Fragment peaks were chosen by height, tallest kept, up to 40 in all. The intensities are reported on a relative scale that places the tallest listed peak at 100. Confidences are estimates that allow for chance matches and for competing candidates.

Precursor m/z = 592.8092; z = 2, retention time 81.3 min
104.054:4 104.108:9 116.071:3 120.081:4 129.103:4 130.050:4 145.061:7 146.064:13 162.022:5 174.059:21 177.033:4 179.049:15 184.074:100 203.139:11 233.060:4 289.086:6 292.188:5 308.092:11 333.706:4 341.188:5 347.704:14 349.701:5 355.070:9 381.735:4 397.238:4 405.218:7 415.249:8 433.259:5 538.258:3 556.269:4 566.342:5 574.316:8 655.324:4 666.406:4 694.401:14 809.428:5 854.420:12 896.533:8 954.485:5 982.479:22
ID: (ac)-MDPLRAQQLA, probability 99%
Molecular formula: C50H85N15O16S
Precursor mass error: +1.6 ppm
Share of listed intensity explained: 32%
Backbone bonds with an ion: 5 of 9
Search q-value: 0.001
Source protein: Mitochondrial import inner membrane translocase subunit Tim10 (Timm10, P62073)
Residues: 1-10
Organism: Mus musculus
Neutral mass: 1183.604 Da
Fragment matches:
104.054 4 imm M
104.108 9 unknown
116.071 3 unknown
120.081 4 unknown
129.103 4 unknown
130.050 4 unknown
145.061 7 unknown
146.064 13 a1
162.022 5 unknown
174.059 21 b1
177.033 4 unknown
179.049 15 unknown
184.074 100 unknown
203.139 11 y2
233.060 4 unknown
289.086 6 b2
292.188 5 unknown
308.092 11 unknown
333.706 4 unknown
341.188 5 unknown
347.704 14 unknown
349.701 5 unknown
355.070 9 unknown
381.735 4 unknown
397.238 4 unknown
405.218 7 unknown
415.249 8 unknown
433.259 5 unknown
538.258 3 unknown
556.269 4 unknown
566.342 5 internal-PLRAQ
574.316 8 unknown
655.324 4 b5
666.406 4 unknown
694.401 14 internal-PLRAQQ
809.428 5 unknown
854.420 12 b7
896.533 8 y8
954.485 5 a8
982.479 22 b8

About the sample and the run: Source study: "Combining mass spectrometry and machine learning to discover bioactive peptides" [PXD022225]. Organism(s): Mus musculus. Peptidome map of seven metabolically active mouse tissues (liver, muscle, ileum, brain, pancreas, epididymal and subcutaneous fat) from four diabetes-research mouse groups: leptin receptor-deficient db/db versus db/+ on C57BL/KS, and C57BL/6J on low-fat versus high-fat diet, with 12 animals per group. The data were used to train a machine learning model that ranks candidate bioactive peptides, some of which were then tested for function. Sample details: material: liver; strain: C57BL/KS; genotype: Lepr db/+; health: lean control; time: age 15 weeks. Which protease was used? None; the peptides were measured undigested. Dissociation method: HCD.